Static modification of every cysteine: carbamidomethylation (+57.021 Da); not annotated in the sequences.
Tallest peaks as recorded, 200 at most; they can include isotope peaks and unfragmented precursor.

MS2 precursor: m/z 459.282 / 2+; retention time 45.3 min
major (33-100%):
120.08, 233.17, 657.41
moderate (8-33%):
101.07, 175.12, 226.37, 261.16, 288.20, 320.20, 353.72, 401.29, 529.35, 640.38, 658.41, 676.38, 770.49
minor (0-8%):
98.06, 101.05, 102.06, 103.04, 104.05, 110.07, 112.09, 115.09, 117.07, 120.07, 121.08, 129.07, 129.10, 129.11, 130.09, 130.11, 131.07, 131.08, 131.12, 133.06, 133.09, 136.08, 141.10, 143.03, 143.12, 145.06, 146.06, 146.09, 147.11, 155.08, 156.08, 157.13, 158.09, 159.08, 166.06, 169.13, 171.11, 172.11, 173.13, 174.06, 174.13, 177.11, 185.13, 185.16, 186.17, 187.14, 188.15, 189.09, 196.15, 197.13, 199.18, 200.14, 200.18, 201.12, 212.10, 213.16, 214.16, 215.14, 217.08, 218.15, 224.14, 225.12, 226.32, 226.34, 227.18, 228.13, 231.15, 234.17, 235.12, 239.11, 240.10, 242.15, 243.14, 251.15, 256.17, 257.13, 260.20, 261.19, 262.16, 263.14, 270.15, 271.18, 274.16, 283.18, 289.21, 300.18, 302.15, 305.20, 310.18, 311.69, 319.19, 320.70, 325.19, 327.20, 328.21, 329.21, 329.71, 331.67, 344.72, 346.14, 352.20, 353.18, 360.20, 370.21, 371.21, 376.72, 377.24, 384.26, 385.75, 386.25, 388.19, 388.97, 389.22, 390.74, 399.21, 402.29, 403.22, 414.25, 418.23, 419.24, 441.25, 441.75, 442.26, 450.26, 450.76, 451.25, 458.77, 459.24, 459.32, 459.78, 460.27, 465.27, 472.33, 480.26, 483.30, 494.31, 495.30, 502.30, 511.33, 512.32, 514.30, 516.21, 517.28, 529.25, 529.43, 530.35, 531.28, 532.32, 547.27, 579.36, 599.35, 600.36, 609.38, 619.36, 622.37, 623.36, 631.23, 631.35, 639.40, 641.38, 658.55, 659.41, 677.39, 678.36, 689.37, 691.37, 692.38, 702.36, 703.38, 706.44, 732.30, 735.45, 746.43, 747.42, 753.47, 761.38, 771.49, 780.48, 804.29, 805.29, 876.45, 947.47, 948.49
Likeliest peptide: FIQQLLR (high, 98%)
Modifications: none
Theoretical neutral mass: 916.5494 Da
Intensity explained: 60%
Bond coverage: 6 of 6
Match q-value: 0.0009
Precursor neutral mass: 916.549 Da
Specificity: one end was not made by the enzyme
Labelled peaks:
657.41	y5+
233.17	a2+
120.08	imm F
658.41	y5+ M+1
529.35	y4+
640.38	y5-NH3+
175.12	y1+
288.20	y2+
770.49	y6+
101.07	imm Q
401.29	y3+
261.16	b2+
234.17	a2+ M+1
530.35	y4+ M+1
771.49	y6+ M+1
199.18	int LL-CO
242.15	int IQ
121.08	imm F M+1
641.38	y5-NH3+ M+1
329.21	y5++
214.16	int IQ-CO
385.75	y6++
512.32	y4-NH3+
257.13	int QQ
511.33	y4-H2O+
389.22	b3+
271.18	y2-NH3+
227.18	int LL
370.21	int IQQ
158.09	y1-NH3+
289.21	y2+ M+1
402.29	y3+ M+1
384.26	y3-NH3+
659.41	y5+ M+2
262.16	b2+ M+1
517.28	b4+
329.71	y5++ M+1
753.47	y6-NH3+
112.09	imm R-NH3
371.21	int IQQ M+1
483.30	int IQQL
129.11	imm R
200.18	int LL-CO M+1
377.24	y6-NH3++
386.25	y6++ M+1

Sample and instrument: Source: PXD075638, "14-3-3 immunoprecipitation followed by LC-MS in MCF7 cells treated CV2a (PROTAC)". This sample is of Homo sapiens origin. Conditions of this sample: strain: MCF7; material: cells; extract: pan-14-3-3 immunoprecipitation. Digestion enzyme: trypsin. Fragmentation was carried out by HCD, with Orbitrap Exploris 480 as the instrument.